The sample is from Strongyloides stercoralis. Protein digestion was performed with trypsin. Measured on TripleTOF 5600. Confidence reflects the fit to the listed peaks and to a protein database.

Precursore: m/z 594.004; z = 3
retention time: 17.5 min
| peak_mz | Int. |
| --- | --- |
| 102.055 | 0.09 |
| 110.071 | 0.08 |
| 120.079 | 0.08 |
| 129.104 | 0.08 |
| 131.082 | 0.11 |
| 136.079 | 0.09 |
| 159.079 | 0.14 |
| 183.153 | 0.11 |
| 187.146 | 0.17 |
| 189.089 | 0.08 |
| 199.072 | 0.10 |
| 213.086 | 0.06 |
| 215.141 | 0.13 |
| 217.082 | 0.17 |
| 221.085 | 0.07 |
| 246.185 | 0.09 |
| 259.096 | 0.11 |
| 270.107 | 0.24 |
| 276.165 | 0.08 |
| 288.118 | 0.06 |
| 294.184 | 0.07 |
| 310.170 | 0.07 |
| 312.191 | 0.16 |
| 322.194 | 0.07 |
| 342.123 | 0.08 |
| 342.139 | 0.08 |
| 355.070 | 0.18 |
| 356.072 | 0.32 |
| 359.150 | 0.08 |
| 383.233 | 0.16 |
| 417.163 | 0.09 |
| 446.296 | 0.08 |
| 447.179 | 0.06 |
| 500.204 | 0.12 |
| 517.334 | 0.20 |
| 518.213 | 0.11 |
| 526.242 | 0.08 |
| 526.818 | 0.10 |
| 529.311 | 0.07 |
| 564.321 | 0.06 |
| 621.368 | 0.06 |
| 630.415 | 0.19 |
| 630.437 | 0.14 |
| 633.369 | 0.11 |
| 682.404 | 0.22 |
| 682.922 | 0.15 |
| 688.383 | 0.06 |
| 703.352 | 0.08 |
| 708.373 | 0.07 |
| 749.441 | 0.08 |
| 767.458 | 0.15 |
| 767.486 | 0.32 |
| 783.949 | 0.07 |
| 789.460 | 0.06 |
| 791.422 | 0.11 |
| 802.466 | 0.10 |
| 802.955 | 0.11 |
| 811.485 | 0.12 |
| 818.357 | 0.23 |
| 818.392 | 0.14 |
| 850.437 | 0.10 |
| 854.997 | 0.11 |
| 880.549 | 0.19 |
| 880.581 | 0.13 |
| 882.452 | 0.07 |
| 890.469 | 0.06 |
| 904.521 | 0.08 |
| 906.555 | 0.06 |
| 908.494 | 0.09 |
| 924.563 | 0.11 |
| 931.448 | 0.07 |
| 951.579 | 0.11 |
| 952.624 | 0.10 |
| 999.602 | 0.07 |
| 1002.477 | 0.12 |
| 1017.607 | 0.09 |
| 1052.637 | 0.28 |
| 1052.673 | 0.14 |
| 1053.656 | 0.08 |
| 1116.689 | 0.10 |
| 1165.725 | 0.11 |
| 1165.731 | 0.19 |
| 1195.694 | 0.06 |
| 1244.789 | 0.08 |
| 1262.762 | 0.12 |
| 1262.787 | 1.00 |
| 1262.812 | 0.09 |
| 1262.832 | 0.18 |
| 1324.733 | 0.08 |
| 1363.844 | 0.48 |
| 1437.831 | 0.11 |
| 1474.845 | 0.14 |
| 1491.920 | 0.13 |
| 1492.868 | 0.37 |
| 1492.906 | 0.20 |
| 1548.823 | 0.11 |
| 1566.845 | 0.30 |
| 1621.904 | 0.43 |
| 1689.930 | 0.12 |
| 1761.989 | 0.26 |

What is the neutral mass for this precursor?
Subtract 1.00728 from the m/z and multiply the result by 3: 1778.990 Da.

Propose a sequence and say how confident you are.
ASEETPLTALHLASLVK
Reliability: 0.99

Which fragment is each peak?
246.185 [y2] | 446.296 [y4] | 517.334 [y5] | 630.415 [y6] | 767.486 [y7] | 880.549 [y8] | 1052.637 [y10] | 526.818 [y10++] | 1165.731 [y11] | 1262.787 [y12] | 1363.844 [y13] | 1492.868 [y14] | 1621.904 [y15] | 159.079 [b2] | 288.118 [b3] | 417.163 [b4] | 518.213 [b5] | 215.141 [y4-NH3++] | 1244.789 [y12-H2O] | 1474.845 [y14-H2O] | 802.466 [y15-H2O++] | 802.955 [y15-NH3++] | 270.107 [b3-H2O] | 500.204 [b5-H2O] | 131.082 [a2] | 294.184 [int(TPL-H2O)] | 312.191 [int(TPL)] | 633.369 [int(PLTALH)] | 102.055 [Imm-E] | 110.071 [Imm-H]

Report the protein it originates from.
Aldedh domain-containing protein (A0A0K0E5J6), residues 203 to 219.

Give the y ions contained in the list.
y2, y4, y5, y6, y7, y8, y10, y11, y12, y13, y14 and y15.

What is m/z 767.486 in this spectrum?
The ion y7 accounts for m/z 767.486: the last 7 residues (HLASLVK), charge 1+.

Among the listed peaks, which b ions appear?
b2, b3, b4 and b5.